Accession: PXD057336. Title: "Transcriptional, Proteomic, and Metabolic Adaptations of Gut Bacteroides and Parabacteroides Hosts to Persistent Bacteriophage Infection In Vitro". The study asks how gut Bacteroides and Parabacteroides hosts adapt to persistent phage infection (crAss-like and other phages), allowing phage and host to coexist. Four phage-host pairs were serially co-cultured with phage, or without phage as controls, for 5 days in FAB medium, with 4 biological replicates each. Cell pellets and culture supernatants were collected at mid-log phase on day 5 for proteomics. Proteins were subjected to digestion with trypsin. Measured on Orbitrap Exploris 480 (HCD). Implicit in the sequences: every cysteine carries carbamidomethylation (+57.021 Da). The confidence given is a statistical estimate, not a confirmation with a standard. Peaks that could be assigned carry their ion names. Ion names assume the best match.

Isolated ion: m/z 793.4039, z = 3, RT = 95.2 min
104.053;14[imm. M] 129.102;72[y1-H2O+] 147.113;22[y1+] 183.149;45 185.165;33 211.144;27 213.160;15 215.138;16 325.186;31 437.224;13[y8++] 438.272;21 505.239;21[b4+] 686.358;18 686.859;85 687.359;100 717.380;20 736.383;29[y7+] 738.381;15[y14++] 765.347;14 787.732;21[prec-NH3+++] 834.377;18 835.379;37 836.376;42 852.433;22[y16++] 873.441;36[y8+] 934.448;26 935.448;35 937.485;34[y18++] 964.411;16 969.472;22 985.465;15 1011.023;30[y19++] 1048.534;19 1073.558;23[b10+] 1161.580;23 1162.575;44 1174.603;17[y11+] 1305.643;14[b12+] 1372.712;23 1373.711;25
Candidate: NDKFGILDGLMTTVHSTTATQK
Confidence: high, 90%
Chemical formula: C102H168N28O35S | Calculated mass: 2377.1948 Da | Mass error: -2.1 ppm | Bonds covered: 10 of 21 | Neutral mass: 2377.190 Da | Peptide ends: one end was not made by the enzyme